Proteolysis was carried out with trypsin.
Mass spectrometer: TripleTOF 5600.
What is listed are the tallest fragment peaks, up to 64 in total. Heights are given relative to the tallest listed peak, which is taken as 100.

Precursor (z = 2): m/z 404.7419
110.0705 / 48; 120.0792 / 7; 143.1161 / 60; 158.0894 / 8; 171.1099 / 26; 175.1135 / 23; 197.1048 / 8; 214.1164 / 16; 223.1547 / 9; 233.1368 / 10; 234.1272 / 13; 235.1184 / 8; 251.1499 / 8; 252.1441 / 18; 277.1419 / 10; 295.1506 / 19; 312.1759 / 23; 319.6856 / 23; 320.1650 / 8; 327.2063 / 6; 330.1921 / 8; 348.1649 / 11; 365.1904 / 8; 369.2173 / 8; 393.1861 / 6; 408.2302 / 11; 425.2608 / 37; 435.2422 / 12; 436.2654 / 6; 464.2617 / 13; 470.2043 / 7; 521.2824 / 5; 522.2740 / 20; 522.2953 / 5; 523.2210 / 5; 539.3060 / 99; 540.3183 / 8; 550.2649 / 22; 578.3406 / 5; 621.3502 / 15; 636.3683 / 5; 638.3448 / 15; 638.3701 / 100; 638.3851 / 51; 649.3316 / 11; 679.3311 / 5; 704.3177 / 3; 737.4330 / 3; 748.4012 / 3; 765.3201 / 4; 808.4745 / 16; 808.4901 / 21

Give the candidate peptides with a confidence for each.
{"AVVNLHR": "very strong"}

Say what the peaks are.
110.0705 [imm H], 143.1161 [a2], 158.0894 [y1-NH3], 171.1099 [b2], 214.1164 [internal VN], 223.1547 [internal LH-CO], 251.1499 [internal LH], 295.1506 [y2-NH3], 312.1759 [y2], 319.6856 [y5^2+], 365.1904 [internal NLH], 369.2173 [y6^2+], 408.2302 [y3-NH3], 425.2608 [y3], 522.2740 [y4-NH3], 539.3060 [y4], 621.3502 [y5-NH3], 638.3701 [y5], 737.4330 [y6], 808.4745 [precursor]

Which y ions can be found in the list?
y2, y3, y4, y5 and y6.

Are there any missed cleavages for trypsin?
The peptide contains none.

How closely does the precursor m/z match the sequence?
That is an error of -2.8 ppm, since the calculated m/z is 404.7430.